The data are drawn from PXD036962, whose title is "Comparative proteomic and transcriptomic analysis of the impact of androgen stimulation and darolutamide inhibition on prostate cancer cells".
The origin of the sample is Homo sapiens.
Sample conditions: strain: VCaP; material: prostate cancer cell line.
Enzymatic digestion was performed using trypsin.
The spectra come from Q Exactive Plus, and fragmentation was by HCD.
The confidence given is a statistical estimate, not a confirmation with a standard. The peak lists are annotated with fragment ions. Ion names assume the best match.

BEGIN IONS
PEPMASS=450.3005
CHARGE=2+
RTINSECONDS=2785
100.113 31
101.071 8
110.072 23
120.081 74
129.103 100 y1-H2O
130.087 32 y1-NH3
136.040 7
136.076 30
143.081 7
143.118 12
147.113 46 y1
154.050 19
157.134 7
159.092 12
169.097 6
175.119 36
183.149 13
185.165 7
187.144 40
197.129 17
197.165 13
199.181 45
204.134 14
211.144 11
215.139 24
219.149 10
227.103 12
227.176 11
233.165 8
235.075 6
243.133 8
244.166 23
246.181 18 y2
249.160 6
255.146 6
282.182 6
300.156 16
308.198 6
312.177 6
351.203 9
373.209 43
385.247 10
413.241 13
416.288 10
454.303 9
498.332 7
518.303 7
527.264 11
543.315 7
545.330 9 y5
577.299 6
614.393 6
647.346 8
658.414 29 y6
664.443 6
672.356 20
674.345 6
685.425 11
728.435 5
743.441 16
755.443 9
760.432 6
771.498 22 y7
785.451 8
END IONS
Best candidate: KLLGEIVK
Estimated probability: 50%
Alternative assignments: KLLEGIVK - 30%; KLLELGVK - 15%
Another sequence also explains some of the peaks.
Observed mass: 898.586 Da